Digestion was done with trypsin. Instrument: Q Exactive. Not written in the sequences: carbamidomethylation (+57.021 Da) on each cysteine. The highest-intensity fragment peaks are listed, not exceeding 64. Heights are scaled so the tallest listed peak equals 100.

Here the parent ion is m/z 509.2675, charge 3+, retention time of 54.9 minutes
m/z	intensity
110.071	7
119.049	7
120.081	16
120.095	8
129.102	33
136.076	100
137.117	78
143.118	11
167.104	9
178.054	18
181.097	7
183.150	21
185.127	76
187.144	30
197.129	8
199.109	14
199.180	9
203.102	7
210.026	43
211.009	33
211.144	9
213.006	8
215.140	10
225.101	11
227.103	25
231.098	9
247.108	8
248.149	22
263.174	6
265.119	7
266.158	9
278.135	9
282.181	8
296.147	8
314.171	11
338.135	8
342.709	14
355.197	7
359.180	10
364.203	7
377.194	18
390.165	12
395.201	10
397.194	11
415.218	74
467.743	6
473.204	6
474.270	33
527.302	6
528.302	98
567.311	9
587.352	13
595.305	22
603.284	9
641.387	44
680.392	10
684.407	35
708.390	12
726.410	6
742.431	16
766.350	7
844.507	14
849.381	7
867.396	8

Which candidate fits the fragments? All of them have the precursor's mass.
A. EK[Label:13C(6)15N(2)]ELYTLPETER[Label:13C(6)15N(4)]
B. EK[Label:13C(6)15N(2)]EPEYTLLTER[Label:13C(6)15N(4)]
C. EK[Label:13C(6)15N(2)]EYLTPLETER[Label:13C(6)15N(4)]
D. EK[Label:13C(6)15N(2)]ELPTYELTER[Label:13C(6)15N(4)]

EK[Label:13C(6)15N(2)]EPEYTLLTER[Label:13C(6)15N(4)], option B. Matched b and y ion counts: 5 for A, 8 for B, 5 for C and 6 for D.

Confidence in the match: near certain
Ion assignments:
immonium Y	136.076
y4	528.302
y1	185.127
y3	415.218
y5	641.387
int TL-28	187.144
int EP	227.103
b2-18	248.149
b3-18	377.194
y6	742.431
y3-18^2+	199.109
int PEY	390.165
y2	314.171
b3	395.201
int TL	215.140
b2	266.158
int TE	231.098
b5-18	603.284
int YT-18	247.108
b7-18	867.396
int TL-18	197.129
b6-18	766.350
int TE-28	203.102
int YT	265.119